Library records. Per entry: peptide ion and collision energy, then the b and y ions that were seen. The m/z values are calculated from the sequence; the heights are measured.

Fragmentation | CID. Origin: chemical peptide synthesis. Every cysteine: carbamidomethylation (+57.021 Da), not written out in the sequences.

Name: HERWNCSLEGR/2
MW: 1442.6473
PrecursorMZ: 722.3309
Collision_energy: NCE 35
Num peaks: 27
232.140 28 y2
267.109 7 b2
281.153 1 y5++
361.169 4 y6++
361.183 4 y3
362.170 2 b5++
418.190 1 y7++
423.210 8 b3
442.185 4 b6++
474.267 5 y4
485.701 5 b7++
542.243 7 b8++
561.299 7 y5
589.280 100 y9++
606.764 19 b9++
609.289 5 b4
635.275 9 b10++
653.802 16 y10++
835.373 12 y7
883.363 1 b6
970.395 2 b7
1021.452 32 y8
1083.479 10 b8
1177.553 2 y9
1212.521 62 b9
1269.543 10 b10
1306.596 1 y10

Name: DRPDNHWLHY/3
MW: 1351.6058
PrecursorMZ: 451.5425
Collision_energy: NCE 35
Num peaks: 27
160.074 1 y2++
182.081 17 y1
185.098 1 b3++
216.616 1 y3++
272.135 1 b2
299.633 1 b5++
309.655 1 y4++
319.140 9 y2
368.162 21 b6++
369.188 6 b3
378.185 11 y5++
432.224 19 y3
435.206 100 y6++
461.202 14 b7++
484.215 65 b4
492.720 1 y7++
517.744 15 b8++
541.246 8 y8++
586.273 66 b9++
598.258 13 b5
618.303 29 y4
619.297 8 y9++
735.317 6 b6
755.362 1 y5
921.396 2 b7
1034.480 5 b8
1081.485 1 y8

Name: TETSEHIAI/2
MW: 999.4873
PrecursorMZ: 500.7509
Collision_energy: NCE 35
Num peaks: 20
203.139 29 y2
227.145 1 y4++
231.098 43 b2
316.223 3 y3
332.145 7 b3
335.182 1 y6++
385.706 5 y7++
399.685 7 b7++
419.177 1 b4
435.204 46 b8++
450.227 1 y8++
453.282 5 y4
548.220 1 b5
582.325 4 y5
669.357 16 y6
685.279 6 b6
770.404 100 y7
798.363 18 b7
869.400 38 b8
899.447 1 y8

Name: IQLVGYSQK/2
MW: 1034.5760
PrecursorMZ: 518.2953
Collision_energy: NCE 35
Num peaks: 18
147.113 1 y1
242.150 38 b2
275.171 1 y2
341.182 2 y6++
355.234 20 b3
362.203 8 y3
397.724 1 y7++
454.302 15 b4
461.753 6 y8++
511.324 2 b5
525.267 2 y4
582.288 36 y5
674.387 5 b6
681.357 35 y6
761.419 1 b7
794.441 100 y7
889.478 2 b8
922.499 4 y8

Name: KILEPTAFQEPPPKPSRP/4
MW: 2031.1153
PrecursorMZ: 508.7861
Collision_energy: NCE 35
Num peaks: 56
178.139 1 b3++
180.106 1 y3++
228.632 1 y4++
242.186 2 b2
260.157 1 y7+++
272.172 1 y2
291.186 1 b5++
292.508 5 y8+++
292.679 5 y5++
335.522 1 y9+++
341.206 2 y6++
341.710 10 b6++
355.270 9 b3
359.204 4 y3
377.229 8 b7++
378.208 11 y10+++
389.732 5 y7++
427.231 79 y11+++
438.259 100 y8++
450.763 30 b8++
450.910 30 y12+++
456.257 7 y4
484.313 21 b4
484.593 21 y13+++
502.780 9 y9++
514.792 4 b9++
516.944 9 y14+++
526.296 2 b14+++
558.647 16 b15+++
559.958 4 y15+++
566.809 57 y10++
579.314 11 b10++
581.366 2 b5
584.352 7 y5
587.658 2 b16+++
597.653 1 y16+++
627.840 3 b11++
635.347 3 y17+++
639.691 6 b17+++
640.343 96 y11++
675.862 31 y12++
676.366 31 b12++
681.404 3 y6
682.413 15 b6
724.893 5 b13++
726.386 3 y13++
753.451 24 b7
778.457 1 y7
837.467 1 b15++
839.433 1 y15++
875.510 1 y8
900.519 2 b8
1028.578 1 b9
1132.611 1 y10
1157.620 1 b10
1279.679 1 y11

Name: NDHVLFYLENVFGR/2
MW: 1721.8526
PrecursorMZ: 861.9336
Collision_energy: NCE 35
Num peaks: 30
367.136 14 b3
379.209 9 y3
445.214 1 b7++
466.204 28 b4
478.277 4 y4
499.259 1 y8++
501.756 1 b8++
566.277 1 b9++
579.289 26 b5
592.320 20 y5
623.299 1 b10++
629.335 1 y10++
721.363 24 y6
726.357 36 b6
747.399 60 y12++
774.878 1 b13++
804.912 5 y13++
834.447 43 y7
889.420 16 b7
997.510 62 y8
1002.504 16 b8
1131.547 11 b9
1144.579 74 y9
1245.590 4 b10
1257.663 100 y10
1344.658 12 b11
1356.731 22 y11
1491.727 9 b12
1493.790 1 y12
1548.748 2 b13

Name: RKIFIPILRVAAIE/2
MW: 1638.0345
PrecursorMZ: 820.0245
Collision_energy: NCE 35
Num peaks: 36
261.145 2 y2
285.203 2 b2
332.182 1 y3
386.240 1 y7++
398.287 3 b3
403.219 1 y4
434.792 4 b7++
491.308 4 y9++
491.334 4 b8++
502.287 2 y5
545.356 10 b4
547.850 3 y10++
569.385 35 b9++
618.919 6 b10++
621.384 1 y11++
654.437 14 b11++
658.388 28 y6
658.440 28 b5
689.956 82 b12++
741.974 3 y13++
746.498 51 b13++
755.493 100 b6
771.472 8 y7
868.577 10 b7
884.556 2 y8
981.609 100 y9
981.661 100 b8
1094.693 21 y10
1137.762 1 b9
1236.830 1 b10
1241.762 28 y11
1307.867 2 b11
1354.846 33 y12
1378.905 1 b12
1482.941 38 y13
1491.989 1 b13

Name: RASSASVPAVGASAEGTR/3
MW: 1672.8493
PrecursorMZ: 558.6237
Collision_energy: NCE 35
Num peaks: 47
158.092 1 b3++
175.119 6 y1
228.146 1 b2
237.127 1 b5++
267.138 1 y5++
276.167 14 y2
280.643 1 b6++
310.654 3 y6++
315.178 8 b3
330.177 5 b7++
333.188 68 y3
346.172 4 y7++
374.683 7 y8++
378.704 12 b8++
402.210 1 b4
414.222 22 b9++
424.217 14 y9++
462.231 59 y4
473.247 4 b5
492.267 48 b11++
508.262 98 y11++
527.786 54 b12++
533.268 61 y5
557.796 1 y12++
560.279 1 b6
571.302 45 b13++
601.312 2 y13++
606.820 20 b14++
620.300 50 y6
636.831 1 y14++
659.347 93 b7
671.341 100 b15++
680.347 3 y15++
691.337 27 y7
699.852 26 b16++
723.863 3 y16++
748.358 79 y8
750.376 25 b17++
756.400 2 b8
759.381 5 y17++
827.437 30 b9
847.427 8 y9
918.464 2 y10
926.505 10 b10
983.527 3 b11
1015.517 9 y11
1054.564 2 b12

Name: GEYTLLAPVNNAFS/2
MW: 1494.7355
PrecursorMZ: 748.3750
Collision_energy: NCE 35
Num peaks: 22
253.118 1 y2
324.155 1 y3
350.135 2 b3
438.198 2 y4
451.182 5 b4
552.241 6 y5
564.266 8 b5
651.310 1 y6
677.350 75 b6
748.362 1 y7
748.388 1 b7
819.400 100 y8
845.440 1 b8
932.484 16 y9
944.509 7 b9
1045.568 5 y10
1058.552 1 b10
1146.615 2 y11
1172.595 1 b11
1243.632 7 b12
1309.679 1 y12
1390.700 1 b13

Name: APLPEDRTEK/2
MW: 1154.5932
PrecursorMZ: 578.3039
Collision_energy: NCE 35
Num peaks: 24
169.097 4 b2
276.155 1 y2
282.181 12 b3
324.669 1 y5++
377.203 1 y3
379.234 1 b4
389.190 1 y6++
390.206 1 b7++
437.717 41 y7++
440.730 1 b8++
494.259 40 y8++
505.251 4 b9++
508.277 2 b5
533.304 15 y4
542.785 27 y9++
623.304 10 b6
648.331 7 y5
777.374 3 y6
779.405 1 b7
874.427 100 y7
880.452 2 b8
987.511 13 y8
1009.495 8 b9
1084.563 1 y9